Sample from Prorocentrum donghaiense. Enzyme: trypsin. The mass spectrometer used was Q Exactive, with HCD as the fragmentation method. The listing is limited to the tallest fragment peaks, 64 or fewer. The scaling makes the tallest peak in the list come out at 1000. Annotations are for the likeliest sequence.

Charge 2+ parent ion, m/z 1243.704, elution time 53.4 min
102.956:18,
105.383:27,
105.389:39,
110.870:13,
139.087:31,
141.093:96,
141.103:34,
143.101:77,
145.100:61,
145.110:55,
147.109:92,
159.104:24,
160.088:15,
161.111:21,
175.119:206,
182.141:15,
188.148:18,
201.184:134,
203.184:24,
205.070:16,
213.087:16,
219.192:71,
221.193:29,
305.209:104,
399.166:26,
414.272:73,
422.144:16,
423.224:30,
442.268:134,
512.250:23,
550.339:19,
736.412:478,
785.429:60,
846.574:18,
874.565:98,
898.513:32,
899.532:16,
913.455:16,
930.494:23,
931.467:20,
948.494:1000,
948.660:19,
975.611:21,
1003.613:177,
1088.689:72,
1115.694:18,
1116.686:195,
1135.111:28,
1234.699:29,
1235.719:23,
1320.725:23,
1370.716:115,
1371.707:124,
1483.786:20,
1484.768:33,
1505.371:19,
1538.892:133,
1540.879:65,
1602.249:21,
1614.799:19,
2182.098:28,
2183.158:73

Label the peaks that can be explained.
948.494 is y7+, 736.412 is y5+, 175.119 is y1+, 1116.686 is b4+, 1003.613 is b3+, 442.268 is b1+, 1538.892 is b8+, 1370.716 is y11+, 305.209 is tag ion, 874.565 is b2+, 414.272 is a1+, 423.224 is int PPLD, 1234.699 is p-H2O++, 399.166 is int PDW, 512.250 is int PDWL, 930.494 is y7-H2O+, 975.611 is a3+, 931.467 is y7-NH3+, 1483.786 is y12+, 550.339 is y4+, 846.574 is a2+, 213.087 is int DP

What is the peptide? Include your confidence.
(itraq8)-HK(itraq8)ELPPLDPDWLYVR (0.99)

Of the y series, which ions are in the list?
y1, y4, y5, y7, y11 and y12.

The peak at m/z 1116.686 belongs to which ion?
m/z 1116.686: b4+, the first 4 residues (HKEL), charge 1+.

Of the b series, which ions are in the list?
b1, b2, b3, b4 and b8.

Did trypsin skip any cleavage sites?
Uncut after K2; total 1.